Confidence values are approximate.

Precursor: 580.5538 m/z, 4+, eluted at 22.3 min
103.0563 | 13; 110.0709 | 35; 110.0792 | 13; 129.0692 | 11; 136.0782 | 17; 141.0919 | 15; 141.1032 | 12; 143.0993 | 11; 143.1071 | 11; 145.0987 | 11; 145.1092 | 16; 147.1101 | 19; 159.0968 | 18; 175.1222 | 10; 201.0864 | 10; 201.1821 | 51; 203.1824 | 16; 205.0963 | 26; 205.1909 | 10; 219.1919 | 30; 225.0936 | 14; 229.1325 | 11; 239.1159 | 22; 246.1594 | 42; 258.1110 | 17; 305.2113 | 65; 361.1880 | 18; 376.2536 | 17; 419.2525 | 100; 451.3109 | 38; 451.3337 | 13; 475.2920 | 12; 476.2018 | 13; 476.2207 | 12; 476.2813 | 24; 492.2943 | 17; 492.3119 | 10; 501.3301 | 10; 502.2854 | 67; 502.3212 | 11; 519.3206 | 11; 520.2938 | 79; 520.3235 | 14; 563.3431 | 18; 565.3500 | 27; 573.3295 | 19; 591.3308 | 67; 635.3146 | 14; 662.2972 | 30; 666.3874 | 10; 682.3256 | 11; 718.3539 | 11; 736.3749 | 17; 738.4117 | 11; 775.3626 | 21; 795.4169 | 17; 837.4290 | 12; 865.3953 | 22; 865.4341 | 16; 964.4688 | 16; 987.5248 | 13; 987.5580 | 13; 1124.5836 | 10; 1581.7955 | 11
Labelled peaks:
451.31	y1 +K[iTRAQ8plex]
565.35	y2 +N
987.52	y6
1124.58	y7 +H
1581.80	y12
419.25	b1 +[iTRAQ8plex]-N
520.29	b2 +T
591.33	b3 +A
795.42	b5 +FG
502.29	b2-18
775.36	b12-17^2
492.29	a2
563.34	a3
110.07	imm. H
Peptide candidates:
1) [iTRAQ8plex]-NTAFGAEVTHSFSTNK[iTRAQ8plex]	firm, 99%
Modified residues: an iTRAQ 8-plex tag on the N-terminus and an iTRAQ 8-plex tag on K16 | Elemental formula: C88[13C]14H159N27[15N]2O32 | Calculated mass: 2318.2116 Da | Precursor neutral mass: 2318.186 Da

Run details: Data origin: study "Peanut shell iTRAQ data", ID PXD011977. The origin of the sample is Arachis hypogaea. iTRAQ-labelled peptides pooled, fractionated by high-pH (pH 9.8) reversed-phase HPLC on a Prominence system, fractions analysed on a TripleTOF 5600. The enzyme used for digestion was trypsin. Mass spectrometer used: TripleTOF 5600.